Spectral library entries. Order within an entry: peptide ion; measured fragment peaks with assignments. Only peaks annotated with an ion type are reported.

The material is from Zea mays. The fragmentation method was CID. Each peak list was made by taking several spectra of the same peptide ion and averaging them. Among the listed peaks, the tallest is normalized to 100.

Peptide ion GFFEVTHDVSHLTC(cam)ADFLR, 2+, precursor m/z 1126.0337
435.267 [80] (y3) / 481.197 [65] (b4) / 550.293 [42] (y4) / 681.315 [34] (b6) / 781.359 [35] (y6) / 785.867 [45] (y13 2+) / 818.372 [64] (b7) / 836.389 [79] (y14 2+)
882.403 [90] (y7) / 933.399 [100] (b8) / 995.485 [29] (y8) / 1032.460 [57] (b9) / 1117.015 [28] (p-H2O 2+) / 1117.517 [61] (p-NH3 2+) / 1132.548 [28] (y9) / 1219.571 [55] (y10)
Certainty: almost certain

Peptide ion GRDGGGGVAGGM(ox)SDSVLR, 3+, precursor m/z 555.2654
175.120 [60] (y1) / 333.121 [40] (internal-AGGM(ox)) / 474.304 [40] (y4) / 500.221 [40] (b6) / 504.737 [40] (y10 2+) / 549.259 [40] (p-H2O 3+) / 557.246 [100] (b7) / 589.330 [60] (y5)
628.316 [60] (a8) / 656.314 [60] (b8) / 658.332 [40] (y6-H2O) / 676.361 [100] (y6) / 727.340 [100] (b9) / 784.365 [60] (b10) / 823.410 [81] (y7) / 841.377 [60] (b11)
873.440 [60] (y9-CH4SO) / 880.396 [60] (y8) / 937.438 [81] (y9) / 1008.482 [60] (y10)
Certainty: almost certain

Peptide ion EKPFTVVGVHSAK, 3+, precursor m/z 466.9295
240.135 [8] (b2-H2O) / 294.157 [11] (internal-GVH) / 296.130 [9] (internal-HSA) / 300.190 [6] (internal-TVV) / 305.175 [11] (y3) / 328.159 [13] (internal-PFT-H2O) / 346.167 [18] (internal-PFT) / 349.195 [6] (y7 2+)
357.208 [6] (internal-TVVG) / 381.181 [16] (internal-GVHS) / 393.220 [11] (internal-VGVH) / 424.222 [13] (y4-H2O) / 442.232 [31] (y4) / 445.232 [12] (internal-PFTV) / 484.240 [8] (b4-H2O) / 541.306 [13] (y5)
544.301 [8] (internal-PFTVV) / 562.305 [11] (y11-H2O 2+) / 571.308 [9] (y11 2+) / 580.308 [14] (y6-H2O) / 585.299 [11] (b5-H2O) / 586.293 [11] (b5-NH3) / 598.322 [73] (y6) / 603.301 [19] (b5)
604.295 [7] (b5 13C) / 674.375 [18] (a6) / 680.357 [8] (y7-NH3) / 684.363 [17] (b6-H2O) / 697.390 [100] (y7) / 702.374 [16] (b6) / 796.456 [35] (y8) / 879.495 [6] (y9-H2O)
897.503 [60] (y9) / 1044.573 [22] (y10) / 1045.561 [9] (y10 13C)
Certainty: almost certain

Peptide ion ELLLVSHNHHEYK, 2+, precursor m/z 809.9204
243.128 [18] (b2) / 310.171 [17] (y2) / 356.211 [37] (b3) / 439.210 [16] (y3) / 441.302 [9] (a4) / 469.294 [30] (b4) / 568.362 [12] (b5) / 576.267 [36] (y4)
632.306 [26] (y10 2+) / 655.327 [24] (b11 2+) / 655.827 [25] (b11 2+ 13C) / 688.846 [27] (y11 2+) / 713.324 [16] (y5) / 736.858 [30] (b12 2+) / 737.358 [30] (b12 2+ 13C) / 800.903 [77] (p-H2O 2+)
801.403 [100] (p-NH3 2+) / 827.367 [21] (y6) / 906.496 [11] (b8) / 964.424 [20] (y7) / 1033.449 [7] (y8-H2O) / 1043.549 [15] (b9) / 1051.456 [60] (y8) / 1150.524 [29] (y9)
1180.604 [8] (b10) / 1263.607 [11] (y10)
Certainty: almost certain

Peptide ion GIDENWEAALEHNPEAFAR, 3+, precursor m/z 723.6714
245.073 [6] (internal-DE) / 286.135 [14] (b3) / 359.114 [8] (internal-DEN) / 415.176 [13] (b4) / 464.253 [5] (y4) / 512.190 [12] (b5-NH3) / 529.217 [13] (b5) / 535.747 [8] (y9 2+)
592.287 [19] (y10 2+) / 627.806 [20] (y11 2+) / 663.324 [37] (y12 2+) / 666.961 [13] (y17 3+) / 690.346 [27] (y6) / 698.268 [13] (b6-NH3) / 715.295 [14] (b6) / 717.657 [16] (p-H2O 3+)
717.989 [37] (p-NH3 3+) / 727.844 [65] (y13 2+) / 804.386 [14] (y7) / 820.883 [57] (y14 2+) / 827.310 [7] (b7-NH3) / 844.336 [8] (b7) / 877.904 [47] (y15 2+) / 941.444 [8] (y8)
942.426 [31] (y16 2+) / 986.407 [5] (b9) / 991.430 [13] (y17-NH3 2+) / 999.937 [100] (y17 2+)
Certainty: almost certain